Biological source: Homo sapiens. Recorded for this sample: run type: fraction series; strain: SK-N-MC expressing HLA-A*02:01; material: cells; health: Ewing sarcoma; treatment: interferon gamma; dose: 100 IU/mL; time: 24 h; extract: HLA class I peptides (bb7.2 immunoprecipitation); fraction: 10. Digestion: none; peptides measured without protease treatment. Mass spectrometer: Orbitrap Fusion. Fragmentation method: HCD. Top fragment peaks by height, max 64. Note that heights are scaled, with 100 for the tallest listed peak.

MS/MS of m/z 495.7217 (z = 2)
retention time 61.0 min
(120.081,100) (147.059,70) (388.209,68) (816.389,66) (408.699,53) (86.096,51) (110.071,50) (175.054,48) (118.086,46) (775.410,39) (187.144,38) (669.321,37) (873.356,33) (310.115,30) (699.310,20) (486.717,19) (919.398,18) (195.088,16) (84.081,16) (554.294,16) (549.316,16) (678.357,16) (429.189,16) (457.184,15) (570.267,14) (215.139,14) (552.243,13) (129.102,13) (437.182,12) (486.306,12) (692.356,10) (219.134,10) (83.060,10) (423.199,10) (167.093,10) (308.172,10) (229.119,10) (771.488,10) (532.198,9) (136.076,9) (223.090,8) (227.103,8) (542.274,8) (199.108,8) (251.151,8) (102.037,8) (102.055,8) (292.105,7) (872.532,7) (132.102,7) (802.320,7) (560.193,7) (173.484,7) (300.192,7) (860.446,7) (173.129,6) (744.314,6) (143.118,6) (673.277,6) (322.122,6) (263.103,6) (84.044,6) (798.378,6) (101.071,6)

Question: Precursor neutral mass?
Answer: 989.429 Da, i.e. (m/z − 1.00728) × 2.

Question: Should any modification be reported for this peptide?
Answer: None.

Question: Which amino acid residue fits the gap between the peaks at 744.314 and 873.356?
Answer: Peak-to-peak difference 129.042; matches glutamate (E), residue mass 129.043.

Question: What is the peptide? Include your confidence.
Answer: ACFDGHLEV
Estimated confidence: almost certain, 99%

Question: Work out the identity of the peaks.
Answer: immonium F (120.081) | a2 (147.059) | y7 (816.389) | y7^2 (408.699) | immonium L/I (86.096) | immonium H (110.071) | b2 (175.054) | y1 (118.086) | y6 (669.321) | b8 (873.356) | int DGH (310.115) | precursor-H2O^2 (486.717) | y8 (919.398) | int GH (195.088) | y5 (554.294) | int FDGH (457.184) | b8^2 (437.182) | int DGHL (423.199) | int GH-CO (167.093) | int GHL (308.172) | y2-H2O (229.119) | int HL (251.151) | immonium E (102.055) | b7 (744.314) | b3 (322.122) | int FD (263.103) | immonium E-H2O (84.044) | y7-H2O (798.378)

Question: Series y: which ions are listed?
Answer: y1, y5, y6, y7 and y8.

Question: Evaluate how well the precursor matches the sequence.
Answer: The expected m/z is 495.7211, making the error +1.2 ppm.

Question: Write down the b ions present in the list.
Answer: b2, b3, b7 and b8.

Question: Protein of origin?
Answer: Protein fem-1 homolog A (FEM1A, Q9BSK4), residues 123 to 131.